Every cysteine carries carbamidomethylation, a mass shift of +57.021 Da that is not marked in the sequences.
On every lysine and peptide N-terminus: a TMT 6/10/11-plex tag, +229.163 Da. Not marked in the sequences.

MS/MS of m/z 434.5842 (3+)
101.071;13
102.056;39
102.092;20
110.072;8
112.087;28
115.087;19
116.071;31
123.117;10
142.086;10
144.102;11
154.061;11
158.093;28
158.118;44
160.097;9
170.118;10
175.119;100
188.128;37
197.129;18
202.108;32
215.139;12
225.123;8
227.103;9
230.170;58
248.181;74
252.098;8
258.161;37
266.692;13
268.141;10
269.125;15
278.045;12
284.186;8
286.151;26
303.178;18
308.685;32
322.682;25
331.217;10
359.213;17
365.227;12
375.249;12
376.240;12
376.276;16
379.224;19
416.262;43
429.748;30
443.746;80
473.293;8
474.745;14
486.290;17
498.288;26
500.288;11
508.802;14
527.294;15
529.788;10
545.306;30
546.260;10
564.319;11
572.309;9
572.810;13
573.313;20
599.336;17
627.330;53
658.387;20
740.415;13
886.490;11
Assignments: 175.119 -> y1 +R | 303.178 -> y2 +Q | 416.262 -> y3 +I | 545.306 -> y4 +E | 658.387 -> y5 +L | 359.213 -> b1 +E | 258.161 -> b2^2 +R | 322.682 -> b3^2 +E | 379.224 -> b4^2 +L | 886.490 -> b5 +E | 443.746 -> b5^2 | 500.288 -> b6^2 +I | 564.319 -> b7^2 +Q | 158.093 -> y1-17 | 286.151 -> y2-17 | 527.294 -> y4-18 | 498.288 -> b2-17 | 627.330 -> b3-17 | 740.415 -> b4-17 | 331.217 -> a1 | 101.071 -> imm Q | 102.056 -> imm E | 112.087 -> imm R-17 | 230.170 -> whole tag
Possible peptides:
1) ERELEIQR (99%)
PTMs: only the fixed ones
Theoretical neutral mass: 1300.7302 Da
Precursor mass error: +0.4 ppm
Explained intensity: 52%
Bonds covered: 7 of 7
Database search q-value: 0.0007
Protein: Pericentrin (Pcnt, P48725)
Position in protein: 2479-2486
Taxon: Mus musculus
Observed mass: 1300.731 Da

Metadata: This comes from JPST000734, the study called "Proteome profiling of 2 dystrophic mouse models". The sample originates from Mus musculus. Experimental condition: strain: C57BL/6 background; material: tibialis anterior muscle; health: mixed: healthy and Duchenne muscular dystrophy models; time: 16 weeks of age; multiplexed genotypes: wild type, mdx, mdx52 (3 mice each); fraction: IEF fraction 63. The digesting enzyme was trypsin. Tandem mass spectra were obtained on Q Exactive by means of HCD fragmentation.